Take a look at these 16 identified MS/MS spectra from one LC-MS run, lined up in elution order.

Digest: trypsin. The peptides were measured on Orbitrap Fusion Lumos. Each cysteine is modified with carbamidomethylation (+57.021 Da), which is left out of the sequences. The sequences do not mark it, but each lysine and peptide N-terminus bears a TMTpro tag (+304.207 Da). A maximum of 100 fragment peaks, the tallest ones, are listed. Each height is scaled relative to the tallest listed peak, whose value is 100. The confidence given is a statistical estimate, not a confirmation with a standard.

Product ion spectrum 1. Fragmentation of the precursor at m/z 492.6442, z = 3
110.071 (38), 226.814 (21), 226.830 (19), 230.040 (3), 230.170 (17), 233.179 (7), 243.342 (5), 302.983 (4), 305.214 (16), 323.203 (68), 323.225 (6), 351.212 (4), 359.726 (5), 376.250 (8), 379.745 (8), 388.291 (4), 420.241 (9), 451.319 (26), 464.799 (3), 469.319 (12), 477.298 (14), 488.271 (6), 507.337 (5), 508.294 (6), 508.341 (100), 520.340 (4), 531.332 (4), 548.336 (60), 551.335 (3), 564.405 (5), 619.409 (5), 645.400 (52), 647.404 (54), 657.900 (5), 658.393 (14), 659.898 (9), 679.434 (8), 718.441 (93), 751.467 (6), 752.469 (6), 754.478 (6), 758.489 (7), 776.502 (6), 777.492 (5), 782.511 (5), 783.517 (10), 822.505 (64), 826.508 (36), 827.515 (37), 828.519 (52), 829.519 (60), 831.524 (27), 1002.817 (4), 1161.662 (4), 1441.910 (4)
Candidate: ATAVAIHGK (0.99)
Ion assignments:
y1 451.319
y2 508.341
y3 645.400
y3(2+) 323.203
y4 758.489
y4(2+) 379.745
y5 829.519
y6(2+) 464.799
b1 376.250
b2 477.298
b3 548.336
b4 647.404
b5 718.441
b6 831.524
a3 520.340
a4 619.409
Imm-H 110.071
intact tag 305.214

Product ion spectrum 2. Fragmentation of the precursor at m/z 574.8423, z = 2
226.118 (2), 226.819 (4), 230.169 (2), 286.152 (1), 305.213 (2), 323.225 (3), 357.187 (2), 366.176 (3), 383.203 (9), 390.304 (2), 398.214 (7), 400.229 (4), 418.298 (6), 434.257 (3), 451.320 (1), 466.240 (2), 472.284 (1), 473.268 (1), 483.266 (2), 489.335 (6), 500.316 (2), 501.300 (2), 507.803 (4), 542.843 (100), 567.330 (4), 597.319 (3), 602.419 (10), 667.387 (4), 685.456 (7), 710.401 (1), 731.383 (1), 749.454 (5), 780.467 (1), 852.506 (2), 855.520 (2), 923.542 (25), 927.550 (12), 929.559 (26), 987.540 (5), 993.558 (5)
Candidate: LALM(ox)PQR (0.98)
Ion assignments:
y3 400.229
y6 731.383
b1 418.298
b2 489.335
b3 602.419
b4 749.454
y2-NH3 286.152
y3-NH3 383.203
y4-CH4SO 483.266
y6-CH4SO 667.387
b4-CH4SO 685.456
a1 390.304
precursor-CH4SO(2+) 542.843
intact tag 305.213

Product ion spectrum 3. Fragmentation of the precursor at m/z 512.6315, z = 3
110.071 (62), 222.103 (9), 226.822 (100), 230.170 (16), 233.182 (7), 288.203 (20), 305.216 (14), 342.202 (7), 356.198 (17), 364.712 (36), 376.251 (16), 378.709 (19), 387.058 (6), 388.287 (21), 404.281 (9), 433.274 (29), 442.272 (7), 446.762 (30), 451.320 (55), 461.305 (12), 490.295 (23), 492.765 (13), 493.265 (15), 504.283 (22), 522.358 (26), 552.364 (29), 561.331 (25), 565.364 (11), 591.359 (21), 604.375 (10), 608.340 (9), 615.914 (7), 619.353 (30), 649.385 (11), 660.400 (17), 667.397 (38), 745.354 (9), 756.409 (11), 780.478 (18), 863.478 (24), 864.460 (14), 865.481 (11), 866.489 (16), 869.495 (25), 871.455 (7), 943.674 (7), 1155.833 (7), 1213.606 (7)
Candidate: AGWHLDTK (0.99)
Ion assignments:
y1 451.320
y2 552.364
y3 667.397
y4 780.478
b1 376.251
b2 433.274
b3 619.353
b4 756.409
b4(2+) 378.709
b5 869.495
b6(2+) 492.765
y3-H2O 649.385
a3 591.359
Imm-H 110.071
intact tag 305.216
b6(2+) 13C 493.265

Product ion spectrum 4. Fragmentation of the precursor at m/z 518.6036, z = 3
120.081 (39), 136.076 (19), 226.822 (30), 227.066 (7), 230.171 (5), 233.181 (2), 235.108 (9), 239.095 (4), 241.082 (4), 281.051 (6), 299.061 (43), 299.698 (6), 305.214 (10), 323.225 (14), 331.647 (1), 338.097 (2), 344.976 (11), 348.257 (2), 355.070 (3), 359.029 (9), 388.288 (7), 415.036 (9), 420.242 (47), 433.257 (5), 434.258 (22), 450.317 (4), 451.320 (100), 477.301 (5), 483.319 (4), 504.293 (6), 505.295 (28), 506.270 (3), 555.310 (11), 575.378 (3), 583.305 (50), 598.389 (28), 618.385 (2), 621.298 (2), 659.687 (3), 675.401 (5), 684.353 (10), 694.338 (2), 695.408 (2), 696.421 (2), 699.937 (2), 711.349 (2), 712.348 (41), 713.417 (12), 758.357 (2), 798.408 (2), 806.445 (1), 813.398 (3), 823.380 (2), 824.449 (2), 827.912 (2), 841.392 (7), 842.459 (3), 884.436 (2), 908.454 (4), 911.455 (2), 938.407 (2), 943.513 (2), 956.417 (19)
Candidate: DYEEDFK (0.99)
Ion assignments:
y1 451.320
y2 598.389
y2(2+) 299.698
y3 713.417
y4 842.459
b1 420.242
b2 583.305
b3 712.348
b4 841.392
b5 956.417
y3-H2O 695.408
y4-H2O 824.449
b3-H2O 694.338
b4-H2O 823.380
b5-H2O 938.407
a2 555.310
a3 684.353
a4 813.398
Imm-F 120.081
Imm-Y 136.076
intact tag 305.214

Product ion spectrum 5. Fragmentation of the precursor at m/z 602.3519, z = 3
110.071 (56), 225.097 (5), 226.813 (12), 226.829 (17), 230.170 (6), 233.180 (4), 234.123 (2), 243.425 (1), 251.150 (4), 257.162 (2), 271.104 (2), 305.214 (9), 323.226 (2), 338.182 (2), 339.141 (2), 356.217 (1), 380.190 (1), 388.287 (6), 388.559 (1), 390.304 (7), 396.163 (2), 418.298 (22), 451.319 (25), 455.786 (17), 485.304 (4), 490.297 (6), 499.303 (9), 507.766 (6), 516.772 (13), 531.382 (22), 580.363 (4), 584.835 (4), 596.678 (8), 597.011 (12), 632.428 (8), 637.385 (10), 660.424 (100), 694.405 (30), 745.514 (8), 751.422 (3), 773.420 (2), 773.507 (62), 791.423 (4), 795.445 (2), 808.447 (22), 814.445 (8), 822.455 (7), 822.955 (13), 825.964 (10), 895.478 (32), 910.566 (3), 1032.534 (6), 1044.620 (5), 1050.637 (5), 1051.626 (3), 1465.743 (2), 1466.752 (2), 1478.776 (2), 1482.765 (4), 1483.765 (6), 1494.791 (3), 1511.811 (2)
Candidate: LLEIHSNGGEK (0.99)
Ion assignments:
y1 451.319
y2 580.363
y3 637.385
y4 694.405
y5 808.447
y6 895.478
y7 1032.534
y7(2+) 516.772
b1 418.298
b2 531.382
b3 660.424
b4 773.507
b5 910.566
b5(2+) 455.786
b6(2+) 499.303
b8(2+) 584.835
y5-NH3 791.423
y7-H2O(2+) 507.766
b6-H2O(2+) 490.297
a1 390.304
a3 632.428
a4 745.514
precursor-NH3(3+) 596.678
HS internal 225.097
IH internal 251.150
IHS internal 338.182
HSN internal 339.141
LEI internal 356.217
EIH internal 380.190
HSNG internal 396.163
Imm-H 110.071
intact tag 305.214
precursor-NH3(3+) 13C 597.011

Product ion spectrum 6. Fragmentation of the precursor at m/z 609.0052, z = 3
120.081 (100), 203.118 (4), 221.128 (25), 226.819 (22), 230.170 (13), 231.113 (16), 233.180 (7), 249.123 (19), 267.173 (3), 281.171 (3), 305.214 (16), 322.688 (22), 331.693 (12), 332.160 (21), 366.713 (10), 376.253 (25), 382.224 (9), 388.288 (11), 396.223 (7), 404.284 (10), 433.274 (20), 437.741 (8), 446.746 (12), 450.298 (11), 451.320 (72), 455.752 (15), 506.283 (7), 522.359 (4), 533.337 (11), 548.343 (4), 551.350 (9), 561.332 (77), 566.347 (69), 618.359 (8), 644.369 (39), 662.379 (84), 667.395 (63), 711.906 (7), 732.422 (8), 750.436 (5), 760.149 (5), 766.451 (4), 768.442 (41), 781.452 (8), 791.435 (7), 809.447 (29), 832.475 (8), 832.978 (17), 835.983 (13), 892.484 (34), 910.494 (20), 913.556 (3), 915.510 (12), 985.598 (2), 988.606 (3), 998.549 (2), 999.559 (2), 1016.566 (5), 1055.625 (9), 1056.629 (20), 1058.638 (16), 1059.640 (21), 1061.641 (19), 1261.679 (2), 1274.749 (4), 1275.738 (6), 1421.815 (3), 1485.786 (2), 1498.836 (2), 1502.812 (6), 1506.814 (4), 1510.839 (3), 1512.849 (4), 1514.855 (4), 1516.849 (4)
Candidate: AGQTFTFTTDK (0.99)
Ion assignments:
y1 451.320
y2 566.347
y3 667.395
y4 768.442
y5 915.510
y6 1016.566
b1 376.253
b2 433.274
b3 561.332
b4 662.379
b5 809.447
b6 910.494
y4-H2O 750.436
y6-H2O 998.549
b4-H2O 644.369
b5-H2O 791.435
b6-H2O 892.484
a3 533.337
a5 781.452
TF-CO internal 221.128
TF-H2O internal 231.113
TF internal 249.123
Imm-F 120.081
intact tag 305.214

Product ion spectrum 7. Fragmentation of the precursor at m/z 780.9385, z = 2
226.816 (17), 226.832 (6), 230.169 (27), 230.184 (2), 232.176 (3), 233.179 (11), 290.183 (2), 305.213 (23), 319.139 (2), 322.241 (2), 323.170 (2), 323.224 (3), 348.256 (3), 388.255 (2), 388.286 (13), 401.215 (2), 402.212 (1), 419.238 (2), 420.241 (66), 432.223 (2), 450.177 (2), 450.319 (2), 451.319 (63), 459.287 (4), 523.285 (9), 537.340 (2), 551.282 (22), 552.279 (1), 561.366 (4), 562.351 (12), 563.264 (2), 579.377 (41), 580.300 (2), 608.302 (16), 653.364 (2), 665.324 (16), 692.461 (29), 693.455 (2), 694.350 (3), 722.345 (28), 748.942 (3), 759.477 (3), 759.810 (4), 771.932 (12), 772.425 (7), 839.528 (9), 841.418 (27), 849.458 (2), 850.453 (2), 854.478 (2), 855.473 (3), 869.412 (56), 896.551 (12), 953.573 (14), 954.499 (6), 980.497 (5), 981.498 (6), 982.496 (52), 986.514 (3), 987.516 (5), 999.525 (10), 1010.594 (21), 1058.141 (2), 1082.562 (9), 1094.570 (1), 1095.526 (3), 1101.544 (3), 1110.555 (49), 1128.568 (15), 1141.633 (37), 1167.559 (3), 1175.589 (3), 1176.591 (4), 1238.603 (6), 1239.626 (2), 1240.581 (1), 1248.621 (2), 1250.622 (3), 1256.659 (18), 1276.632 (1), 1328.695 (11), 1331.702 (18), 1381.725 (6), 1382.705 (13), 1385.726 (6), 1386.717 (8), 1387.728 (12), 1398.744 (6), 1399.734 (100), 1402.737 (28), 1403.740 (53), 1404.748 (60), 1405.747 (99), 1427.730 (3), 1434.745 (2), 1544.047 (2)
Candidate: DMGGGFLQK (0.99)
Ion assignments:
y1 451.319
y2 579.377
y3 692.461
y4 839.528
y5 896.551
y6 953.573
y7 1010.594
y8 1141.633
b1 420.241
b2 551.282
b3 608.302
b4 665.324
b5 722.345
b6 869.412
b7 982.496
b8 1110.555
y2-H2O 561.366
y2-NH3 562.351
a2 523.285
a5 694.350
a6 841.418
a7 954.499
a8 1082.562
precursor-H2O(2+) 771.932
precursor-NH3(2+) 772.425
GGGF internal 319.139
intact tag 305.213

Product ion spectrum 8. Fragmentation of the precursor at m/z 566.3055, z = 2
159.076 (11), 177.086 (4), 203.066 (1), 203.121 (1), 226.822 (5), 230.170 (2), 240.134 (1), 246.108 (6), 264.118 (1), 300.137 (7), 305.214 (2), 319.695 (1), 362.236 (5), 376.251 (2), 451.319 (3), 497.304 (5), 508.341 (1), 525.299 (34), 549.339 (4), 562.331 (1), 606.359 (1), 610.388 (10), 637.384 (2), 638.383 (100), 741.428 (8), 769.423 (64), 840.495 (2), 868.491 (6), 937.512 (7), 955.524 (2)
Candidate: GYLMVSAS (0.99)
Ion assignments:
y2 177.086
y3 264.118
b1 362.236
b2 525.299
b3 638.383
b4 769.423
b5 868.491
b6 955.524
y2-H2O 159.076
y3-H2O 246.108
b6-H2O 937.512
a2 497.304
a3 610.388
a4 741.428
a5 840.495
intact tag 305.214

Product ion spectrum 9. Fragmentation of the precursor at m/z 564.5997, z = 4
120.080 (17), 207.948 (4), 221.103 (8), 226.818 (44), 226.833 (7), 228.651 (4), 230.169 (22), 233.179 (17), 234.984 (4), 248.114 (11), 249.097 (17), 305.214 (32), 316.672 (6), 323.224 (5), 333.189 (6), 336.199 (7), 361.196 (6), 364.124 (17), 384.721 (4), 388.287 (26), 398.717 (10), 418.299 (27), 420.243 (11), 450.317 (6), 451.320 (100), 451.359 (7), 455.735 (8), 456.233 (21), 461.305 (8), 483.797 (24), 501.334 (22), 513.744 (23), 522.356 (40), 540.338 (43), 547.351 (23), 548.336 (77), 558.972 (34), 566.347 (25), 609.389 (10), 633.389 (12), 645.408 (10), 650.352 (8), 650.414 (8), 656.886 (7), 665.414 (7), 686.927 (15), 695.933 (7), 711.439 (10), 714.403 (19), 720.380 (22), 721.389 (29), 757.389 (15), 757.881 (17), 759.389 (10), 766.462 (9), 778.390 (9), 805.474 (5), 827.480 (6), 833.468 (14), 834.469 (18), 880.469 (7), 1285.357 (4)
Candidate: DKNIPLTVTVDK (0.99)
Ion assignments:
y1 451.320
y2 566.347
y3 665.414
y4 766.462
b1 420.243
b3(2+) 483.797
b4(2+) 540.338
b6(2+) 645.408
b7(2+) 695.933
y2-H2O 548.336
b7-H2O(2+) 686.927
intact tag 305.214

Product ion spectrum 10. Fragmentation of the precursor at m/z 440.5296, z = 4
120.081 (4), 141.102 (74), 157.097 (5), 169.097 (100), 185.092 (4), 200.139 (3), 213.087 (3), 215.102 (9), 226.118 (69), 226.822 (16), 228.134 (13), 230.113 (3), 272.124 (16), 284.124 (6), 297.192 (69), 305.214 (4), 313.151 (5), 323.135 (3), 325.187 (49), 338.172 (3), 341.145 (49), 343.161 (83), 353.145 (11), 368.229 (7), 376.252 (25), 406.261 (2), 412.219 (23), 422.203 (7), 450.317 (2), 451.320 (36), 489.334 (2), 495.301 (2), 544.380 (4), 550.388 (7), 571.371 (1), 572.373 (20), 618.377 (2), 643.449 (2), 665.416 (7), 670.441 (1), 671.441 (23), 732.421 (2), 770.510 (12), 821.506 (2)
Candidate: APVVVPAGVDVK (0.99)
Ion assignments:
y1 451.320
y2 550.388
y3 665.416
y5 821.506
y7(2+) 495.301
b1 376.252
b3 572.373
b4 671.441
b5 770.510
a3 544.380
a4 643.449
intact tag 305.214

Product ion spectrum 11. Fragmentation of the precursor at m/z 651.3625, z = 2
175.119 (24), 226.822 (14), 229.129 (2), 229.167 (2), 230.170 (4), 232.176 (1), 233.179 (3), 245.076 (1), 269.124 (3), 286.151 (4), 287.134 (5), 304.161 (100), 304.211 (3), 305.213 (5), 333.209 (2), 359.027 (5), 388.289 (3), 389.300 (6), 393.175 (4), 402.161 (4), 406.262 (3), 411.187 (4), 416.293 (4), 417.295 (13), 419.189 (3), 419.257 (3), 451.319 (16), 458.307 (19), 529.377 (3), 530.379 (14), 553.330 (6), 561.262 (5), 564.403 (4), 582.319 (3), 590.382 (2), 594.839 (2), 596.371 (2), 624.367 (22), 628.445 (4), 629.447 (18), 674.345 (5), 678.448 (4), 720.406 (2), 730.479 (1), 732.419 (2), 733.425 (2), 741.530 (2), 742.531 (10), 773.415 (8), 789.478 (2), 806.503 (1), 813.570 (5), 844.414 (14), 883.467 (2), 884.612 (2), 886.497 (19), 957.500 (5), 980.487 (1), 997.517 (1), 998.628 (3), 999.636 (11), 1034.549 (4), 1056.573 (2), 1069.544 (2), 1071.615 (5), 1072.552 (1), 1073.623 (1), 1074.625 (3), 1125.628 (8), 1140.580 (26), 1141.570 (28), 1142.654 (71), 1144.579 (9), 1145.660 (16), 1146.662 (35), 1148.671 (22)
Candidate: NYFDLVAR (0.90)
Ion assignments:
y1 175.119
y4 458.307
y6 720.406
y7 883.467
b1 419.257
b2 582.319
b4 844.414
b5 957.500
b6 1056.573
y2-NH3 229.129
intact tag 305.213
Another precursor seems to contribute: TFAPPSEIQNLK, 3+, precursor 651.72. Ions: y1 451.319, b2 553.330, y2 564.403, b3 624.367, y3 678.448, y4 806.503, b7 1034.549

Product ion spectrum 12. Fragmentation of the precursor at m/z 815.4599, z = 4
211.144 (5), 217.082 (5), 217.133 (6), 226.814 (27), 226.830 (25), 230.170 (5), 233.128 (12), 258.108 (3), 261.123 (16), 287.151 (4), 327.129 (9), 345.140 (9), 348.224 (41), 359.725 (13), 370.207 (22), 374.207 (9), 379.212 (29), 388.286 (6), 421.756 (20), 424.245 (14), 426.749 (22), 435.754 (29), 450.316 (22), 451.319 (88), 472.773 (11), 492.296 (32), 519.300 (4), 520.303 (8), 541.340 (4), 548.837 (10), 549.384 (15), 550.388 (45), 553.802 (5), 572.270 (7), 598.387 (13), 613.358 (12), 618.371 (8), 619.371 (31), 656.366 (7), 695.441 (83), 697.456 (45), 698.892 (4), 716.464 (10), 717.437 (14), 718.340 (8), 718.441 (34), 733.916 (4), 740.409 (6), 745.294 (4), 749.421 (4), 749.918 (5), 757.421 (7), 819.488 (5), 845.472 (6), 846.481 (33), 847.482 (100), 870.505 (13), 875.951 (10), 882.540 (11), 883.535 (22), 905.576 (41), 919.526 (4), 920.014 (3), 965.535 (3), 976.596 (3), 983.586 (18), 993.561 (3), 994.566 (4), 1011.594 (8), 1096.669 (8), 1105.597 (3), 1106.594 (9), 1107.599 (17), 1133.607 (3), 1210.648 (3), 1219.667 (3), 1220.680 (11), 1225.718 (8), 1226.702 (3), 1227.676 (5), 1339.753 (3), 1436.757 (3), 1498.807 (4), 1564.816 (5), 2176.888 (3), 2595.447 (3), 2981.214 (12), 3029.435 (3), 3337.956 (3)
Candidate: HVDTILLENGTLNLTDQTAPLPFK (0.99)
Ion assignments:
y1 451.319
y2 598.387
y3 695.441
y3(2+) 348.224
y5 905.576
b2 541.340
b3 656.366
b4 757.421
b4(2+) 379.212
b5 870.505
b5(2+) 435.754
b6 983.586
b6(2+) 492.296
b7 1096.669
b7(2+) 548.837
b8 1225.718
b8(2+) 613.358
b9 1339.753
b10(2+) 698.892
b11(2+) 749.421
b14(2+) 919.526
b4-H2O(2+) 370.207
b5-H2O(2+) 426.749
b11-H2O(2+) 740.409
b18-NH3(2+) 1133.607
TDQ-H2O internal 327.129
TDQ internal 345.140
b11(2+) 13C 749.918
Another precursor seems to contribute: SGAVVEPYLSEQWFVK, 3+, precursor 816.45. Ions: b3 520.303, y2 550.388, b4 619.371, y3 697.456, b5 718.441, b6 847.482, y4 883.535, y5 1011.594, b8 1107.599, b9 1220.680, y7 1227.676, b11 1436.757, b12 1564.816

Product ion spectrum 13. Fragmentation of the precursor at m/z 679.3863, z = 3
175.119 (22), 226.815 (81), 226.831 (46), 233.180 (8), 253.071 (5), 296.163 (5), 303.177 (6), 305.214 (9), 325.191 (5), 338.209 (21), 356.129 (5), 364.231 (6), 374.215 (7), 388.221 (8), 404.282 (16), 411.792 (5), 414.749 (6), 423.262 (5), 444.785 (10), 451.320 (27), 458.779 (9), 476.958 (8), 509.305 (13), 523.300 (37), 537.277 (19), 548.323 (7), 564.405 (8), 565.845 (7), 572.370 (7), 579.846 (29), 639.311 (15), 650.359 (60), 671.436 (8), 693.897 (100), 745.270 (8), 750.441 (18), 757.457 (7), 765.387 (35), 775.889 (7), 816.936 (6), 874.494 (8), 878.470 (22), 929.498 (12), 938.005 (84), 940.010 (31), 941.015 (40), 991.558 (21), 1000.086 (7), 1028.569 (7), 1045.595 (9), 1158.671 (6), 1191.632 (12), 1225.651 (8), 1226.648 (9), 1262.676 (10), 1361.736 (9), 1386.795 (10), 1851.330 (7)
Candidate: VRDVAAELLDIYAQR (0.99)
Ion assignments:
y1 175.119
y2 303.177
y3 374.215
y4 537.277
y5 650.359
y6 765.387
y7 878.470
y8 991.558
y10 1191.632
y11 1262.676
y12 1361.736
y14(2+) 816.936
b1 404.282
b3(2+) 338.209
b5(2+) 423.262
b6(2+) 458.779
b7 1045.595
b7(2+) 523.300
b8 1158.671
b8(2+) 579.846
b10 1386.795
b10(2+) 693.897
b11(2+) 750.441
b4-NH3 757.457
b5-NH3(2+) 414.749
b7-NH3 1028.569
intact tag 305.214

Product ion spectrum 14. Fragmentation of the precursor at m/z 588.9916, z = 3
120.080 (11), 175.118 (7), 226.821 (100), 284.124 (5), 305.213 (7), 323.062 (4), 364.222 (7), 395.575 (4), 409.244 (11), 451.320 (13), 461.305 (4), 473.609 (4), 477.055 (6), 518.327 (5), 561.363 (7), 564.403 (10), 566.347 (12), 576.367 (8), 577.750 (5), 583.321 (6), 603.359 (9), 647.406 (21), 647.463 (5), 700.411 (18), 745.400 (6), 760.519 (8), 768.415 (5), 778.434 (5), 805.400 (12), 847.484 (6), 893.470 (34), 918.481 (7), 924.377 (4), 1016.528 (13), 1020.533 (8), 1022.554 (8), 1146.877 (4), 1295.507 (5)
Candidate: AAADDGLFPPIFAR (0.90)
Ion assignments:
y1 175.118
y5 603.359
y6 700.411
y7 847.484
b3 518.327
b6 805.400
b7 918.481
precursor-NH3(3+) 583.321
Imm-F 120.080
intact tag 305.213

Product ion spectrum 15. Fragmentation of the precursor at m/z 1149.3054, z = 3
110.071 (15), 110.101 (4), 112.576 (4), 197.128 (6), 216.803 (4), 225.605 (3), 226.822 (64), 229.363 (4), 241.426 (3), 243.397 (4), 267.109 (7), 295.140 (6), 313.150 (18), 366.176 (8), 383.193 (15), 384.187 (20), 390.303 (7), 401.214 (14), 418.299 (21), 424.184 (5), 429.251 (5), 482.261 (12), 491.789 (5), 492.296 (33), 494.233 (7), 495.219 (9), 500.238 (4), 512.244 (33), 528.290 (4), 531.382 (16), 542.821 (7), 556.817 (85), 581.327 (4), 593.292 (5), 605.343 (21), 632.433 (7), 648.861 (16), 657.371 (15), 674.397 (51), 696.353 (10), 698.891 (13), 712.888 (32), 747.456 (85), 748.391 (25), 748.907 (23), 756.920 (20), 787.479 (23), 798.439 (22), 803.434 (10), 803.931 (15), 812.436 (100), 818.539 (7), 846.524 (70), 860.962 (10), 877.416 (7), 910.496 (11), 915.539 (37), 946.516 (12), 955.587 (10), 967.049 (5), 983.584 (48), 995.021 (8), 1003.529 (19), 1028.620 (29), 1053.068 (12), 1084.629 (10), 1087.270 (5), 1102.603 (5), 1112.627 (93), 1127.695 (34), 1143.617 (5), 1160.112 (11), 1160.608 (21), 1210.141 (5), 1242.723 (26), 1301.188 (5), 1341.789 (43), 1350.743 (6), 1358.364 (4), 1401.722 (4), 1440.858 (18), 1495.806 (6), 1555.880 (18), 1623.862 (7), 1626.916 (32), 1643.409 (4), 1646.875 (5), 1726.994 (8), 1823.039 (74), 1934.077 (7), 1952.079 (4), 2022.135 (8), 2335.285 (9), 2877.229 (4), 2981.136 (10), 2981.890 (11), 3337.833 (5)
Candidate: IITDVHEPSQAQPVADVVDVIQLPAFLAR (0.99)
Ion assignments:
y6 674.397
y7 787.479
y8 915.539
y9 1028.620
y10 1127.695
y11 1242.723
y12 1341.789
y13 1440.858
y14 1555.880
y15 1626.916
y17 1823.039
y19 2022.135
b1 418.299
b2 531.382
b3 632.433
b4 747.456
b5 846.524
b6 983.584
b6(2+) 492.296
b7 1112.627
b7(2+) 556.817
b8(2+) 605.343
b9(2+) 648.861
b10(2+) 712.888
b11 1495.806
b12 1623.862
b12(2+) 812.436
b13(2+) 860.962
b14(2+) 910.496
b16(2+) 1003.529
b17(2+) 1053.068
b18(2+) 1102.603
b19(2+) 1160.112
y6-NH3 657.371
y18-NH3 1934.077
y18-H2O(2+) 967.049
b12-H2O(2+) 803.434
b16-NH3(2+) 995.021
a1 390.303
a6 955.587
a7 1084.629
PV internal 197.128
HE internal 267.109
PSQ-H2O internal 295.140
PSQ internal 313.150
VHE internal 366.176
PVAD internal 383.193
PSQA internal 384.187
LPAF internal 429.251
PVADV internal 482.261
PSQAQ internal 512.244
PVADVV internal 581.327
Imm-H 110.071
b12-H2O(2+) 13C 803.931
b19(2+) 13C 1160.608

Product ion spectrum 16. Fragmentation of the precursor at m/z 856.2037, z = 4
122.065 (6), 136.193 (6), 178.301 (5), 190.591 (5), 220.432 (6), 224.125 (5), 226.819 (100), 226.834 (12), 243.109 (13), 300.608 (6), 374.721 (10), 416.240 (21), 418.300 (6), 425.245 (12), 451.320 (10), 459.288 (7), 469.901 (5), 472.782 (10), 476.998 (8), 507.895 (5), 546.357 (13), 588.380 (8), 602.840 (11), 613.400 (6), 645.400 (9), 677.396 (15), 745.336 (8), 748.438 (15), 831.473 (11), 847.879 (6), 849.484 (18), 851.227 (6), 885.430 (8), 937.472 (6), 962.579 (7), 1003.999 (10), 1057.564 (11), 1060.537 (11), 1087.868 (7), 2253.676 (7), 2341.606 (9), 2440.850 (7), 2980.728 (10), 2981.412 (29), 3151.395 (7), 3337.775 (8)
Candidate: LGAMATINQVIDQETAQLVAEEM(ox)GHK (0.90)
Ion assignments:
y1 451.320
y2 588.380
y3 645.400
b1 418.300
b3 546.357
b4 677.396
b5 748.438
b6 849.484
y7-CH4SO 1057.564
y14-NH3(2+) 937.472
b6-H2O 831.473